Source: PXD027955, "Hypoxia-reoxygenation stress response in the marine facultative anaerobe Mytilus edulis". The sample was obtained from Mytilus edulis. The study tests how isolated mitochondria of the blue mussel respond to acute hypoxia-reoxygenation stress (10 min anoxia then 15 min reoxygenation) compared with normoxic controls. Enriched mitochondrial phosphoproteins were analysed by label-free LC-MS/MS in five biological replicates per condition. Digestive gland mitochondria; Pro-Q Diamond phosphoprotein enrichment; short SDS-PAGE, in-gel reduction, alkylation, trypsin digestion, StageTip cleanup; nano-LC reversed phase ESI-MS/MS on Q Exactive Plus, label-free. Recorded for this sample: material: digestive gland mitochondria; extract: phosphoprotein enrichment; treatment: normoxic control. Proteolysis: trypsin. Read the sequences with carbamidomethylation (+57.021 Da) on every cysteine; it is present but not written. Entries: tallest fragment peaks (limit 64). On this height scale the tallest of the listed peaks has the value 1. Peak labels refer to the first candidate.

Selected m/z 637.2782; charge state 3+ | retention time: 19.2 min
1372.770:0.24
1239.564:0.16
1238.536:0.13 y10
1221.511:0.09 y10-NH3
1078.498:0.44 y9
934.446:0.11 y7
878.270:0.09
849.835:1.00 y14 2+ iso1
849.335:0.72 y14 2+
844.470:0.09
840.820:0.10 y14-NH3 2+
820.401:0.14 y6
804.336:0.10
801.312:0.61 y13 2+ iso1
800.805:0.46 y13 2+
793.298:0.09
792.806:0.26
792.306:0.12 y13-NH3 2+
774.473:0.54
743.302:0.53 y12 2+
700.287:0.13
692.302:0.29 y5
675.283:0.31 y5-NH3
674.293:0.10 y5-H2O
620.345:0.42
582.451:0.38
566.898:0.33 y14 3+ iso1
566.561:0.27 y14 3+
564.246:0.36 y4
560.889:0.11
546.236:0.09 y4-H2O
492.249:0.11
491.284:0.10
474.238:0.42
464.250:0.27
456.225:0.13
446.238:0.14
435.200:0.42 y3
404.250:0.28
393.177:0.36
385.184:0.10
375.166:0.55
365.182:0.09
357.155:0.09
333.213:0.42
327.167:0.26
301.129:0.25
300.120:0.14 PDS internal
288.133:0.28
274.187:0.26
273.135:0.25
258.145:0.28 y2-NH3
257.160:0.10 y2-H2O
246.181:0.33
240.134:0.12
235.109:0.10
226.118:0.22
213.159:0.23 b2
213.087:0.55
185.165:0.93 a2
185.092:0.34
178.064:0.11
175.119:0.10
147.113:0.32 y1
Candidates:
1. LVPDSCCGSNKQECQK, probability 99%
Chemical formula: C74H124N24O29S3 | Theoretical neutral mass: 1908.8128 Da | Mass error: -0.0 ppm | Bonds covered: 11 of 15 | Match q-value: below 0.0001 | Organism: Mytilus edulis | Precursor neutral mass: 1908.813 Da